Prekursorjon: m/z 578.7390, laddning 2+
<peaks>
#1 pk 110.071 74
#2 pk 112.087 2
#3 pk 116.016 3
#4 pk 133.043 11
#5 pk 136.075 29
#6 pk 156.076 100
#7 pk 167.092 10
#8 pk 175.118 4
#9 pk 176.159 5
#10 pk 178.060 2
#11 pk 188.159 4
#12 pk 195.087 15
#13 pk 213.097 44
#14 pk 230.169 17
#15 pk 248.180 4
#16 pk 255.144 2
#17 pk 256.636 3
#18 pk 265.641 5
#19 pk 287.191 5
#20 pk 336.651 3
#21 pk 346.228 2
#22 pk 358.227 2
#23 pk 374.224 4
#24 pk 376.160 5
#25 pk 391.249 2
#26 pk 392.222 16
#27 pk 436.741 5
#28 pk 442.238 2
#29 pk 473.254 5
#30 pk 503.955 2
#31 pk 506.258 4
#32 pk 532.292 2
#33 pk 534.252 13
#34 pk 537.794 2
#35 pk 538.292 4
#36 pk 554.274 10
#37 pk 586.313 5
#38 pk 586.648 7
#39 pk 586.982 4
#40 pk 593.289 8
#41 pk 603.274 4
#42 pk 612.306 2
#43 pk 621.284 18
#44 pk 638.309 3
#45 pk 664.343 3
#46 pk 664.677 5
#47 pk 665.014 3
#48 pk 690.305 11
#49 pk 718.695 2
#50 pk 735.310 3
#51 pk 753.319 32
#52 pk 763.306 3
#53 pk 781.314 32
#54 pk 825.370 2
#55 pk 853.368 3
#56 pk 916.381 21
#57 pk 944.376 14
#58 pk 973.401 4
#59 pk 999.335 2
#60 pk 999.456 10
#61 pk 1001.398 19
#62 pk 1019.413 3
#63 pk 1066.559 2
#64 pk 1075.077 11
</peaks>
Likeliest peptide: (tmt)-GSC(cam)SC(cam)YGH
How sure: very strong
Other possibilities: none found
Formula: C43[13C]4H70N13[15N]O16S2 | Calculated monoisotopic mass: 1155.4640 Da | Precursor error: -0.5 ppm | Share of listed intensity explained: 73% | Bonds covered: 7 of 7 | Protein match: Laminin subunit beta-1 (NEMVEDRAFT_v1g187372, A7S9X8) | Residues: 255-262 | Peptide ends: one end was not made by the enzyme
Fragment annotation:
  156.076 y1
  213.097 y2
  376.160 y3
  287.191 b1
  374.224 b2
  534.252 b3
  621.284 b4
  781.314 b5
  944.376 b6
  1001.398 b7
  195.087 y2-18
  603.274 b4-18
  763.306 b5-18
  346.228 a2
  506.258 a3
  593.289 a4
  753.319 a5
  916.381 a6
  973.401 a7
  110.071 immonium H
  133.043 immonium C(cam)
  136.075 immonium Y
  230.169 tag ion

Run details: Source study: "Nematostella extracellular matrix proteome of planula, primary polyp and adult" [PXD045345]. Sample: Nematostella vectensis. The sample: material: decellularized mesoglea (extracellular matrix). For digestion, trypsin was used. Mass spectrometer used: Q Exactive.